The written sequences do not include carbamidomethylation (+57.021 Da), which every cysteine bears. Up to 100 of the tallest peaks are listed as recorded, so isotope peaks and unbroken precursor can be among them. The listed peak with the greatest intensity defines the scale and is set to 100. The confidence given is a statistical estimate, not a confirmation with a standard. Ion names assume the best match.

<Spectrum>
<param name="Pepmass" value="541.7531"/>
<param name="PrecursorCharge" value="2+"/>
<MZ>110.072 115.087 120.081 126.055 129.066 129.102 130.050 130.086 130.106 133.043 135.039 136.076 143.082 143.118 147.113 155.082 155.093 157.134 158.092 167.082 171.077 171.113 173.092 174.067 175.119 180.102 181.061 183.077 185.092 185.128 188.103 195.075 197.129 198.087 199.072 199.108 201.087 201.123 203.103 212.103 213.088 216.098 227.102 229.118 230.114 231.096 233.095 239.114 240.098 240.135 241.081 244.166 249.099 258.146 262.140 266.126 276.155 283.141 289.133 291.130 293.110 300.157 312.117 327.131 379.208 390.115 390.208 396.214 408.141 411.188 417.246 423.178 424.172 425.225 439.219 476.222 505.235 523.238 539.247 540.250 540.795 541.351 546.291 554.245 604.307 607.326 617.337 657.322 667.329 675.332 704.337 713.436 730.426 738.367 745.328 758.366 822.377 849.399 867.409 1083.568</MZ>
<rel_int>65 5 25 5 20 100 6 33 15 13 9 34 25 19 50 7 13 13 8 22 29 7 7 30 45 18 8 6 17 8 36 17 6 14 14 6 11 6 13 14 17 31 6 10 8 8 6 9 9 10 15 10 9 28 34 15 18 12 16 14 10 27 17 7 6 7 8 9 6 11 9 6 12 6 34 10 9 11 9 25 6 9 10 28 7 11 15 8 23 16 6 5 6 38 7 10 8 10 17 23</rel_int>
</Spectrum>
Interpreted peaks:
y_1-H2O: 129.102
y_1-NH3: 130.086
y_1-H2O 13C: 130.106
Y immonium: 136.076
y_1: 147.113
a_2: 188.103
b_2-H2O: 198.087
b_2-NH3: 199.072
b_2: 216.098
y_2-H2O: 258.146
y_2: 276.155
ALD internal: 300.157
b_3-H2O: 327.131
DYE internal: 408.141
y_3: 439.219
y_8-NH3 2+: 476.222
y_4: 554.245
y_5: 667.329
y_6: 738.367
y_7-H2O: 849.399
y_7: 867.409
Sequence: NTEALDYEK, 0.99
Mods: none | Formula: C46H71N11O19 | Error: -1.0 ppm | Matched intensity: 36% | Cleavages seen: 7 of 8 | Residues the ladder does not order: N1-T2

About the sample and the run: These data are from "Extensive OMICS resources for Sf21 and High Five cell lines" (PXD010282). Species in the dataset: Spodoptera frugiperda and Trichoplusia ni. Experimental condition: strain: Sf21; material: cells; extract: tryptic peptides, high pH reversed-phase prefractionated; method: MaxQuant Andromeda peak list, HCD FTMS. Proteolysis was carried out with trypsin. Processing: isotope clusters collapsed and converted to charge 1; other peaks left as measured.